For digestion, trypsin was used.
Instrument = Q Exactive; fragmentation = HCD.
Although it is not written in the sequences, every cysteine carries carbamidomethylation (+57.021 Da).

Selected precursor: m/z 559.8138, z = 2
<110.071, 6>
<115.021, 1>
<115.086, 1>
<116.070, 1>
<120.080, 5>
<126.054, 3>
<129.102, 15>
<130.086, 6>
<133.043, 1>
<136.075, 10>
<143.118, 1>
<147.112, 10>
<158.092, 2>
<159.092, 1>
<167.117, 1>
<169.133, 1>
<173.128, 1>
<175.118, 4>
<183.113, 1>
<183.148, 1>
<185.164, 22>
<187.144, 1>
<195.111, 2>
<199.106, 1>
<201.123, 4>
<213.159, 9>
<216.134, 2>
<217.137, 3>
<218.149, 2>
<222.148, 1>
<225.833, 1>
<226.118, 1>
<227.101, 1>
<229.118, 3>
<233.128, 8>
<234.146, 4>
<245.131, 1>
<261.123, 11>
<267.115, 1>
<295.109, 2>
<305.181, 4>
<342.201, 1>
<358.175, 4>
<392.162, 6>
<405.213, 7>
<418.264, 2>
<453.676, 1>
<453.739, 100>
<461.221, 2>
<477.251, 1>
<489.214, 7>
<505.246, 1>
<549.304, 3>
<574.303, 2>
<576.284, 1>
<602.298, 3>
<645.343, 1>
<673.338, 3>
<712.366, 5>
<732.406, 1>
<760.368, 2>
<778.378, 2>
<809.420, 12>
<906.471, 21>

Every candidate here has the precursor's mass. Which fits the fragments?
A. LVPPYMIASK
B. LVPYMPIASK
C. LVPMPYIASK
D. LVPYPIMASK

A = LVPPYMIASK.

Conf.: confident, 99%
Explained peaks: y_8^2+ = 453.739; a_2 = 185.164; y_8 = 906.471; y_1-H2O = 129.102; y_7 = 809.420; internal PY = 261.123; immonium Y = 136.075; y_1 = 147.112; b_2 = 213.159; internal PY-CO = 233.128; y_7^2+ = 405.213; internal PPYM = 489.214; y_1-NH3 = 130.086; internal PYM = 392.162; y_6 = 712.366; y_2 = 234.146; y_3 = 305.181; internal PPY = 358.175; y_5 = 549.304; internal PPYMI = 602.298; internal PPYMIA = 673.338; internal MI-CO = 217.137; y_4 = 418.264; internal YM = 295.109; y_2-H2O = 216.134; internal PP = 195.111; internal YM-CO = 267.115; internal PYMI = 505.246; internal PYMIA = 576.284; internal PP-CO = 167.117; internal MI = 245.131